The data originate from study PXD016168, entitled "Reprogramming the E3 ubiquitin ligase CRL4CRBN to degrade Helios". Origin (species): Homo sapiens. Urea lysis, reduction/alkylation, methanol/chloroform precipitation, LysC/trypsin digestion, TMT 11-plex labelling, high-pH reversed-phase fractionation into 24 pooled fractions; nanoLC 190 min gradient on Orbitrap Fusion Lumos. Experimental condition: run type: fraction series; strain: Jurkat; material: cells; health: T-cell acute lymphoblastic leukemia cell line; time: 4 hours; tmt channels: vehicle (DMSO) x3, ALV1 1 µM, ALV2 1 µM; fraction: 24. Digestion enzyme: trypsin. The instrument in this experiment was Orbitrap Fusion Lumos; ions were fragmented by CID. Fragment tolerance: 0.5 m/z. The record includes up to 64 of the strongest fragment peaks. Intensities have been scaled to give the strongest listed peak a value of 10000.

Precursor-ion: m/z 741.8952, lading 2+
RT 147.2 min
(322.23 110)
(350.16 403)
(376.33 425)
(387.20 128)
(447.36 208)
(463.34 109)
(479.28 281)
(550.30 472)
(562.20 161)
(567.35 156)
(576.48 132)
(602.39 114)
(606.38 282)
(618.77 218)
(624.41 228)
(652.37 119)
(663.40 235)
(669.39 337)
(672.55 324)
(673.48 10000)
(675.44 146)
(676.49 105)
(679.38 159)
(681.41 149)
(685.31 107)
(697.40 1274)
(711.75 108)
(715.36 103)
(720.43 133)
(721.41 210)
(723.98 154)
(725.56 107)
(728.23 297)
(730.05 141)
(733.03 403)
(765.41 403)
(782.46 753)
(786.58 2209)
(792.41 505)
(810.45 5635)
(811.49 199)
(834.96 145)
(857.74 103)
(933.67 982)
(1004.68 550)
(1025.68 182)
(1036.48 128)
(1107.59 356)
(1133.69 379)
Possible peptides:
1. YWEAFLPEAK(tmt)	99%
Neutral mass: 1481.776 Da
Fragment matches:
- y4, 673.48
- b6, 810.45
- y5, 786.58
- b5, 697.40
- y6, 933.67
- a6, 782.46
- y7, 1004.68
- b6-H2O, 792.41
- b4, 550.30
- y1, 376.33
- precursor-H2O++, 733.03
- b2, 350.16
- y8, 1133.69
- b9, 1107.59
- a5, 669.39
- b3, 479.28
- y2, 447.36
- b6 isotope, 811.49